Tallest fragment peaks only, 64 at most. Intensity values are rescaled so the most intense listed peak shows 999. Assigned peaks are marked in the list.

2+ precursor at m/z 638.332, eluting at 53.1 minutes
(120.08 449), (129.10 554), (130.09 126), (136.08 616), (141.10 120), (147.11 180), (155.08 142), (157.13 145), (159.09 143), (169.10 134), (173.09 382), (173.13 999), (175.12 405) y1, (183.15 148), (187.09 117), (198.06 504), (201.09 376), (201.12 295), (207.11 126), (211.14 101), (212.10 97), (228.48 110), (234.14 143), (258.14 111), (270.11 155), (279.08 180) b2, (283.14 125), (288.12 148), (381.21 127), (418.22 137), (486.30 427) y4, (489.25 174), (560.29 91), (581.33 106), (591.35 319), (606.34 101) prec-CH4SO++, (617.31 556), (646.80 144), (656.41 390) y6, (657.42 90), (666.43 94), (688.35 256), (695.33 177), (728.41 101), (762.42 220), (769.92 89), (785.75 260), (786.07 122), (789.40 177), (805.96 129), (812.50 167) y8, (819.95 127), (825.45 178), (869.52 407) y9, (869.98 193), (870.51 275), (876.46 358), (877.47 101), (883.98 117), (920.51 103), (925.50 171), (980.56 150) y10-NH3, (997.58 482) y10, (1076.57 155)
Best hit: M(ox)MQGGVGIPTIR
Estimated confidence: 50%
Competing matches: MM(ox)QGGVGIPTIR [45%]
The site of the modification is ambiguous.

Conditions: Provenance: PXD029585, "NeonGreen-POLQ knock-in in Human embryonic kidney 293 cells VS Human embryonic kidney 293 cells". Species sampled: Homo sapiens. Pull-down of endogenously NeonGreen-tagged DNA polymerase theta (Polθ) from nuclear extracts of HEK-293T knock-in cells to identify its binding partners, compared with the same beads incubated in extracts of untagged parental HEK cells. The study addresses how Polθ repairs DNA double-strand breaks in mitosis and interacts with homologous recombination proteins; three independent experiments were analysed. The sample: strain: HEK-293T; material: nuclear extract; extract: mNeonGreen-Trap immunoprecipitation. Enzyme used for proteolysis: trypsin. Measured on Orbitrap Exploris 480 (HCD).